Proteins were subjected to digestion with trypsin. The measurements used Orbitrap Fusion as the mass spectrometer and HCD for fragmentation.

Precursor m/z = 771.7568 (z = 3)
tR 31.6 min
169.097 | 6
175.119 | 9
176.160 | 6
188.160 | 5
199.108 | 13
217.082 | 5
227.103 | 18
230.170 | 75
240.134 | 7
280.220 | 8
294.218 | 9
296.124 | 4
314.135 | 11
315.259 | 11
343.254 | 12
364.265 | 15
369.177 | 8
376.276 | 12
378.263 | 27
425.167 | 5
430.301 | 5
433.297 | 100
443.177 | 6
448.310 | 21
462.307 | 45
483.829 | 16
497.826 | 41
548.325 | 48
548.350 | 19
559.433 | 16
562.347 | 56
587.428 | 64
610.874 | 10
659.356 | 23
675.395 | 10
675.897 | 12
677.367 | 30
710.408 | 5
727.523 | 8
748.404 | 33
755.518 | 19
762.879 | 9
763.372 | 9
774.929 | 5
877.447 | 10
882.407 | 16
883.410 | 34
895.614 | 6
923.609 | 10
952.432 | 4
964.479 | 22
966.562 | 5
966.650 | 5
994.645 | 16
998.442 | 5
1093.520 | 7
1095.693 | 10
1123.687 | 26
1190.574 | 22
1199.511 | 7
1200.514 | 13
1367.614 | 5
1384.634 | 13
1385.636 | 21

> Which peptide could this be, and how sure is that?
[TMT6plex]-K[TMT6plex]PAPAAEPESEAEDGK[TMT6plex]
Assignment confidence: 0.99

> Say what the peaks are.
169.10 int PA; 199.11 int EP-CO; 217.08 int ES; 227.10 int EP; 230.17 tag ion; 240.13 int APA; 294.22 b(1)++; 296.12 int PES-H2O; 314.14 int PES; 369.18 int PAAE; 376.28 y(1); 378.26 b(3)++; 433.30 y(2); 443.18 int EPES; 462.31 b(5)++; 497.83 b(6)++; 548.33 y(3); 559.43 a(1); 562.35 b(7)++; 587.43 b(1); 610.87 b(8)++; 659.36 y(4)-H2O; 675.40 b(9)++; 675.90 b(9)++ M+1; 677.37 y(4); 727.52 a(3); 748.40 y(5); 755.52 b(3); 877.45 y(6); 895.61 a(5); 923.61 b(5); 964.48 y(7); 966.65 a(6); 994.65 b(6); 1093.52 y(8); 1095.69 a(7); 1123.69 b(7); 1190.57 y(9)

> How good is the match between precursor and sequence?
Theory gives m/z 771.7562; the error is then +0.7 ppm.